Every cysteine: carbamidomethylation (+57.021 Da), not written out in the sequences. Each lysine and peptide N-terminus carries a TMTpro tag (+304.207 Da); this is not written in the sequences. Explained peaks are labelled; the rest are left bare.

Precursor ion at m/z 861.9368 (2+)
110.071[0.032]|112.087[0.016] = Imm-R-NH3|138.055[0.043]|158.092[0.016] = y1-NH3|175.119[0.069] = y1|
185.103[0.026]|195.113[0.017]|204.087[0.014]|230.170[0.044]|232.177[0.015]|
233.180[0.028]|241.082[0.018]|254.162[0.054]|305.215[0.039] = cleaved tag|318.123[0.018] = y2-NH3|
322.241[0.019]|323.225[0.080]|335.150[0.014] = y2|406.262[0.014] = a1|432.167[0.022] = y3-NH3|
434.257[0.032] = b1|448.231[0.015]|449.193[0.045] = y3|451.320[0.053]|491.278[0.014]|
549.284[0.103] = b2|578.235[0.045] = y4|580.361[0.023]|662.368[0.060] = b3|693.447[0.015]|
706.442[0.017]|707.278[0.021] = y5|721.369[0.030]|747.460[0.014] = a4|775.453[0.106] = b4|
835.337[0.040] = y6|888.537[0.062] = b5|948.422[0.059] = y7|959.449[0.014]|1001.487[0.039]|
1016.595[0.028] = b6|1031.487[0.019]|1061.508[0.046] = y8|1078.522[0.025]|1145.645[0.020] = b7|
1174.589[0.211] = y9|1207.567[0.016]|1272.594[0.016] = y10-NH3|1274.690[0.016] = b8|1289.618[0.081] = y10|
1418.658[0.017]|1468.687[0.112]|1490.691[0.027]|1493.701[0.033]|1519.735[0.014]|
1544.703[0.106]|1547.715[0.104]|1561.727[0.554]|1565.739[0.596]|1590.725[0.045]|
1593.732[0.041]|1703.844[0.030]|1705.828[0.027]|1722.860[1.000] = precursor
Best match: EDLLLQEENCR (almost certain, 99%)
Modifications: only the fixed ones | Chemical formula: C65[13C]7H120N18[15N]2O26S | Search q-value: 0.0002 | Measured neutral mass: 1721.859 Da | Stretches of unproven order: none

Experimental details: Sample origin: Rattus norvegicus. Conditions of this sample: material: hippocampus; time: aged (70 weeks old at start); tmt mix: ethanol gavage and water gavage rats; fraction: 9. Proteolysis: trypsin. The experiment used Q Exactive HF as its mass spectrometer.